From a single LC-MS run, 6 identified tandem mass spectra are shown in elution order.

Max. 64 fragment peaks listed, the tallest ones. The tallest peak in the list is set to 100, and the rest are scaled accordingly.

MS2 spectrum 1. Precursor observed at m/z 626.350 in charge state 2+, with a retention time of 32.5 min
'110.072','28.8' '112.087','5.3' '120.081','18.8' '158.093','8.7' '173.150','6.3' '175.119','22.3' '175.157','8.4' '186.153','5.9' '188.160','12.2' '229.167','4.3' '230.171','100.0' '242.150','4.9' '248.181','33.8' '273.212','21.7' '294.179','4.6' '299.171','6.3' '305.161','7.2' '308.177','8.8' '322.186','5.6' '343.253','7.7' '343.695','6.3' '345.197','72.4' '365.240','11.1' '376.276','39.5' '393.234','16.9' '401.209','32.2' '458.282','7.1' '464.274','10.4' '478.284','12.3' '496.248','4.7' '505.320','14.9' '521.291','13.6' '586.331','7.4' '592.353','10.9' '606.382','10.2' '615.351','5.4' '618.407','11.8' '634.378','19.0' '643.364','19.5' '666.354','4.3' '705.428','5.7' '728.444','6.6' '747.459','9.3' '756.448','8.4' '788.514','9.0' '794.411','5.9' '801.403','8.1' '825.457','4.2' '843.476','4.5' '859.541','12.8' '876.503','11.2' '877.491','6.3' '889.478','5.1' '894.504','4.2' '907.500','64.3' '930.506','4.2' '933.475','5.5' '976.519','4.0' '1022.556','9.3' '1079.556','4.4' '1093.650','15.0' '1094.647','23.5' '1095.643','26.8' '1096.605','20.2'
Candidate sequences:
1) (+229.16)-N(+0.98)LQGISSFR	very strong
Ions assigned: imm(R-NH3) = 112.087; imm(F) = 120.081; y1-NH3 = 158.093; y1 = 175.119; intact tag = 230.171; internal-LQG = 299.171; y2-NH3 = 305.161; y2 = 322.186; b1 = 345.197; b2 = 458.282; y4 = 496.248; b3 = 586.331; b4 = 643.364; y6 = 666.354; a5 = 728.444; b5 = 756.448; y7 = 794.411; b6-H2O = 825.457; b6 = 843.476; y8-H2O = 889.478; y8 = 907.500; b7 = 930.506

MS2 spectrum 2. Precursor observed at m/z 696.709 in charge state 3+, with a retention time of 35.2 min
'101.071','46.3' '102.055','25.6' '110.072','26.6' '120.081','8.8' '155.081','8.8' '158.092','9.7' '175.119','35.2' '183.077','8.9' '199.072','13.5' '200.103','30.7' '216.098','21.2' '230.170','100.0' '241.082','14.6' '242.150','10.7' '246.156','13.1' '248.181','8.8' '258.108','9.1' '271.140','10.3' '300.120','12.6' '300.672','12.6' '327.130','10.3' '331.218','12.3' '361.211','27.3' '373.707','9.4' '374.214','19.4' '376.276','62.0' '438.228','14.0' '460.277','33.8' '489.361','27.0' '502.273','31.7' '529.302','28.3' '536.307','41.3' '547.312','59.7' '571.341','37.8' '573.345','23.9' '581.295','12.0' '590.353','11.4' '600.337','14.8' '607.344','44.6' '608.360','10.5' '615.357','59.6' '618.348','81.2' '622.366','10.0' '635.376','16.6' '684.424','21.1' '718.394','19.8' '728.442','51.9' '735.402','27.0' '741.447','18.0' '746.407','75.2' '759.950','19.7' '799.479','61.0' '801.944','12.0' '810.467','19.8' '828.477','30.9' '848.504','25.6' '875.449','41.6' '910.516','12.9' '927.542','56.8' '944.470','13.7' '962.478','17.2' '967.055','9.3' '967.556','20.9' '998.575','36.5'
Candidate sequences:
1) (+229.16)-MVSAQESQAQAILQQAR	very strong
Ions assigned: imm(Q) = 101.071; imm(E) = 102.055; y1-NH3 = 158.092; y1 = 175.119; internal-AQ = 200.103; internal-SQ = 216.098; intact tag = 230.170; internal-LQ = 242.150; y2 = 246.156; internal-QE = 258.108; internal-AQA = 271.140; b1 = 361.211; y3 = 374.214; b2 = 460.277; y4 = 502.273; b3-H2O = 529.302; b3 = 547.312; a4 = 590.353; b4-H2O = 600.337; y5 = 615.357; b4 = 618.348; y6 = 728.442; b5 = 746.407; y7 = 799.479; b6 = 875.449; y8-NH3 = 910.516; y8 = 927.542; b7-H2O = 944.470; b7 = 962.478; y9 = 998.575

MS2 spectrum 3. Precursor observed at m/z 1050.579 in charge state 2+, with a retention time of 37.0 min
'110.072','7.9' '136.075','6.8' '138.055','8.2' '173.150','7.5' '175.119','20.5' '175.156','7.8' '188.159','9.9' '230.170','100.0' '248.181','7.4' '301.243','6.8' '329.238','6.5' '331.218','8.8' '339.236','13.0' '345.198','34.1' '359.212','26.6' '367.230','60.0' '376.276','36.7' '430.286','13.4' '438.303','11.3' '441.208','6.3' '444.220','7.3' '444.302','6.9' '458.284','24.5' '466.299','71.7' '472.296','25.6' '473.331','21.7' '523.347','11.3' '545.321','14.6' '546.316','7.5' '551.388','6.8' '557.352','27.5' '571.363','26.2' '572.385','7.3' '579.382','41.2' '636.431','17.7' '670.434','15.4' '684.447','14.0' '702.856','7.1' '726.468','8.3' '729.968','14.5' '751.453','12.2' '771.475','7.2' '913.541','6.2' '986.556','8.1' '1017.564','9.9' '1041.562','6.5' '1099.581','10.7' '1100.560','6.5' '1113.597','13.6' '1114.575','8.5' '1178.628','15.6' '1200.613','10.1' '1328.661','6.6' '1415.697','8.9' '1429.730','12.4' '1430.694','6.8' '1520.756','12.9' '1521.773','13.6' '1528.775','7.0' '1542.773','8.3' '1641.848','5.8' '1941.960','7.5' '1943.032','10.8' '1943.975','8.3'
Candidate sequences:
1) (+229.16)-HVIPMNPNTDDLFK(+229.16) via the M+1 peak	very strong
Ions assigned: imm(H) = 110.072; intact tag = 230.170; a1 = 339.236; b1 = 367.230; y1 = 376.276; a2 = 438.303; b2 = 466.299; y2 = 523.347; a3 = 551.388; b3 = 579.382; y3 = 636.431; y4 = 751.453; precursor-NH3++ = 1041.562; y8 = 1178.628; y11 = 1520.756

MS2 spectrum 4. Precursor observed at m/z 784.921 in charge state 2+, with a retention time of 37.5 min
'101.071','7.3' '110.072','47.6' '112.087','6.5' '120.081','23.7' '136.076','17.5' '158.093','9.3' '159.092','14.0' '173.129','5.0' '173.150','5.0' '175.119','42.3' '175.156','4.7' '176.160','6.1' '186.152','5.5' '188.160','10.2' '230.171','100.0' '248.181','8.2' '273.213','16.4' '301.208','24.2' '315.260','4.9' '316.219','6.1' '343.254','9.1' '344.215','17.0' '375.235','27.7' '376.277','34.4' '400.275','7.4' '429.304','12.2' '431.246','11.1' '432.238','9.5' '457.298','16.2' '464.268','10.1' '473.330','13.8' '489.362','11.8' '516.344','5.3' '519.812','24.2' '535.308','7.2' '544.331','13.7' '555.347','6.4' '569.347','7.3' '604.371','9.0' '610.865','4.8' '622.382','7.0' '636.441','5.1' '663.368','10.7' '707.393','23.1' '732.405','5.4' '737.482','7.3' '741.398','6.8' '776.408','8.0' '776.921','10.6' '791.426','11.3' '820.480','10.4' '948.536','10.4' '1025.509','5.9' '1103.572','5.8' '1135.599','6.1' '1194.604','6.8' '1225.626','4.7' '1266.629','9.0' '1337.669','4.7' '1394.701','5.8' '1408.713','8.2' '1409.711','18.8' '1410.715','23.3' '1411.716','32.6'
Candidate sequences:
1) (+229.16)-NTVYLQMN(+0.98)SLR	very strong
Ions assigned: imm(Q) = 101.071; imm(R-NH3) = 112.087; imm(Y) = 136.076; y1-NH3 = 158.093; y1 = 175.119; intact tag = 230.171; a1 = 316.219; b1 = 344.215; y3 = 375.235; b3 = 544.331; b4 = 707.393; precursor-NH3++ = 776.408; b5 = 820.480; b6 = 948.536; y8 = 1025.509; b8 = 1194.604; y10 = 1225.626

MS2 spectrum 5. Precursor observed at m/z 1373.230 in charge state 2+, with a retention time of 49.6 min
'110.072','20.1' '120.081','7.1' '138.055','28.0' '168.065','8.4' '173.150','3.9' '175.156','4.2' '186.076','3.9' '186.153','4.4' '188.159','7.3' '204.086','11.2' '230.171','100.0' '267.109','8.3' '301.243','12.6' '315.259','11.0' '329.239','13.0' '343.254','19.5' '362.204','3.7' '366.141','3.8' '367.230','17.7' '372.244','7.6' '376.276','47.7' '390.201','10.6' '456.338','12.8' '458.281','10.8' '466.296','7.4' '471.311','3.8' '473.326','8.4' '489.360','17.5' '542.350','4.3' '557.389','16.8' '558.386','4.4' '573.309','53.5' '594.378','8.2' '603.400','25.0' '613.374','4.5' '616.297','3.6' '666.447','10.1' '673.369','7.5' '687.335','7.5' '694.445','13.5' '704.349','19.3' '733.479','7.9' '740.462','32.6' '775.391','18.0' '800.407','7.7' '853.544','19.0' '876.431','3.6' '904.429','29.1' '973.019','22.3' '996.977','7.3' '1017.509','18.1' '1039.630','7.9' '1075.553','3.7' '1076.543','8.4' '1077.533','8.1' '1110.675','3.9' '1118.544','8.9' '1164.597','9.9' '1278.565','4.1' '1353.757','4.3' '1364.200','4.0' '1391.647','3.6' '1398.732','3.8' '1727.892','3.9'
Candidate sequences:
1) (+229.16)-VEDMAELTC(+57.02)LNEASVLHNLK(+229.16) via the M+1 peak	very strong
Ions assigned: imm(H) = 110.072; intact tag = 230.171; a1 = 301.243; b1 = 329.239; y1 = 376.276; b2 = 458.281; y2 = 489.360; b3 = 573.309; y3 = 603.400; b4 = 704.349; y4 = 740.462; b5 = 775.391; y5 = 853.544; a6 = 876.431; b6 = 904.429; b7 = 1017.509; y7 = 1039.630; y8 = 1110.675; b8 = 1118.544; y10 = 1353.757; precursor-NH3++ = 1364.200

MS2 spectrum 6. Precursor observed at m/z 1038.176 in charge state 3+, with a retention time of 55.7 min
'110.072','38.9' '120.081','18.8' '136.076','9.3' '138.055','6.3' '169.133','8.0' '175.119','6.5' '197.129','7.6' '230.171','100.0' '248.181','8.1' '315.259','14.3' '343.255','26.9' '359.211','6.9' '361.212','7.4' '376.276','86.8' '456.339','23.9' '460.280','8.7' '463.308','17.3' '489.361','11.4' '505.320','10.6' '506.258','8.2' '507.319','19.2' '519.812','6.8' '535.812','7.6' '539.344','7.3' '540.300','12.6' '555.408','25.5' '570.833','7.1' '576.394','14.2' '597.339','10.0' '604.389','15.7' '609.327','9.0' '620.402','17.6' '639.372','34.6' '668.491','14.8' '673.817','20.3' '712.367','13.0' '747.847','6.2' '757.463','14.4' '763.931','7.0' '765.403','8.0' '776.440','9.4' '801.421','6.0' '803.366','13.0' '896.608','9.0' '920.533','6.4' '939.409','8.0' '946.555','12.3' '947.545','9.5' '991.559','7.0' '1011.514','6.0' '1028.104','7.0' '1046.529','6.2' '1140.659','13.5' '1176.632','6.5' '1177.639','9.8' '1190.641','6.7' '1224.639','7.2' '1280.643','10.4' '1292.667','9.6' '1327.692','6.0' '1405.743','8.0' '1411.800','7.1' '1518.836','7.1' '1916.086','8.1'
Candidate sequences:
1) (+229.16)-MVHN(+0.98)GIEYGDMQLIC(+57.02)EAYHLMK(+229.16) via the M+1 peak	strong
Ions assigned: imm(H) = 110.072; imm(Y) = 136.076; intact tag = 230.171; b1 = 361.212; y1 = 376.276; b2 = 460.280; b7++ = 506.258; y2 = 507.319; b3 = 597.339; y3 = 620.402; b10++ = 673.817; b4 = 712.367; y4 = 757.463; b12++ = 803.366; y5 = 920.533; y6 = 991.559; b7 = 1011.514; y8 = 1280.643

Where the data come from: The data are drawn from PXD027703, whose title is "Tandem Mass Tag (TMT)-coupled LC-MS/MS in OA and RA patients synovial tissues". The sample comes from Homo sapiens. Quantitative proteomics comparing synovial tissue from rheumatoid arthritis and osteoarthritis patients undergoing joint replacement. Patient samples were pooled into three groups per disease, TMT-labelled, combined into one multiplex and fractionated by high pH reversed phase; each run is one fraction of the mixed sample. The sample: run type: fraction series; material: synovial tissue; mixed groups: rheumatoid arthritis pools and osteoarthritis pools; extract: high pH reversed-phase peptide fraction. enzyme=trypsin. Instrument and fragmentation method: Q Exactive, HCD.